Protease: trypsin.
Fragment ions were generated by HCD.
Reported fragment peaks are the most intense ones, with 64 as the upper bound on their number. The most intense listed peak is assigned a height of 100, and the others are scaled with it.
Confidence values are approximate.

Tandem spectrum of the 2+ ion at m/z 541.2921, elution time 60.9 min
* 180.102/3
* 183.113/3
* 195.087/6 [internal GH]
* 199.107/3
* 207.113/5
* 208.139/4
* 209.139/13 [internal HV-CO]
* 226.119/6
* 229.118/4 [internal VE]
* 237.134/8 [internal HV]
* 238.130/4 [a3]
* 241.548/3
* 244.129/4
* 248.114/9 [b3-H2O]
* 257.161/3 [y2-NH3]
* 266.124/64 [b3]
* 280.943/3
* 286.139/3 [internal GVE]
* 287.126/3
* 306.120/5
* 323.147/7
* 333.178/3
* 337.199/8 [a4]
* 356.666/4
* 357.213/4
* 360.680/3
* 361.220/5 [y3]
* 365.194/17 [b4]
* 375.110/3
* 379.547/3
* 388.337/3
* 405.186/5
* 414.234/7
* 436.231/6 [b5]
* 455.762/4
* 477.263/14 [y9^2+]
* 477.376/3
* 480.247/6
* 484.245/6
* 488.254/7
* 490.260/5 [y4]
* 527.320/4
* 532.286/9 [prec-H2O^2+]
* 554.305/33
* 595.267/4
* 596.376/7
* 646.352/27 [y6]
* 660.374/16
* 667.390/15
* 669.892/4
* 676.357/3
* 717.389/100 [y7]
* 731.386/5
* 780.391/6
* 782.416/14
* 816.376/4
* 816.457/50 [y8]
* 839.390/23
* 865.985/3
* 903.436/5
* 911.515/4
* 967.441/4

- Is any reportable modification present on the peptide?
  No reportable modification.

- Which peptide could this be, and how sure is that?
  AGHVAGVESVR 0.99

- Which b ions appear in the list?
  b3, b4 and b5.

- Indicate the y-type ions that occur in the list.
  y3, y4, y6, y7, y8 and y9.

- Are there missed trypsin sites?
  None.

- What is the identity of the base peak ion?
  The peak at m/z 717.389 belongs to y7, i.e. the last 7 residues (AGVESVR), charge 1+.